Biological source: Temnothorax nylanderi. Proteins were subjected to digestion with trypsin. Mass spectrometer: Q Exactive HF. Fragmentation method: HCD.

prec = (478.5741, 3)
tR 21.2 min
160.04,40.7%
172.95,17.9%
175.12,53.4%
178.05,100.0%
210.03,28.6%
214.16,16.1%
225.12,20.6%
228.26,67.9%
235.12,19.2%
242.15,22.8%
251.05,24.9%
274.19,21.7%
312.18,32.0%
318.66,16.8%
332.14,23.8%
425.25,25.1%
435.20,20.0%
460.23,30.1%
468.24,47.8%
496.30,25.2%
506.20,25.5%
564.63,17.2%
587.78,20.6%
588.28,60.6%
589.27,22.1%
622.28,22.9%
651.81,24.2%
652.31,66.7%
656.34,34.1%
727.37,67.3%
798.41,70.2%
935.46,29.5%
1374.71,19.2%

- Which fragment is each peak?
  - 175.12: y1 +R
- 312.18: y2 +H
- 496.30: y4 +AL
- 656.34: y5 +C[Carbamidomethyl]
- 727.37: y6 +A
- 798.41: y7 +A
- 935.46: y8 +H
- 468.24: y8^2+
- 242.15: b2 +LQ
- 318.66: b5^2+ +QEH
- 587.78: y10-18^2+
- 588.28: y10-17^2+
- 651.81: y11-18^2+
- 652.31: y11-17^2+
- 225.12: b2-17

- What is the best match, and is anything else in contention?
  LQQEHAAC[Carbamidomethyl]ALHR (near certain)

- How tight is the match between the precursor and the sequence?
  A theoretical m/z of 478.5737 puts the error at +0.8 ppm.

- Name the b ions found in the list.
  b2 and b5.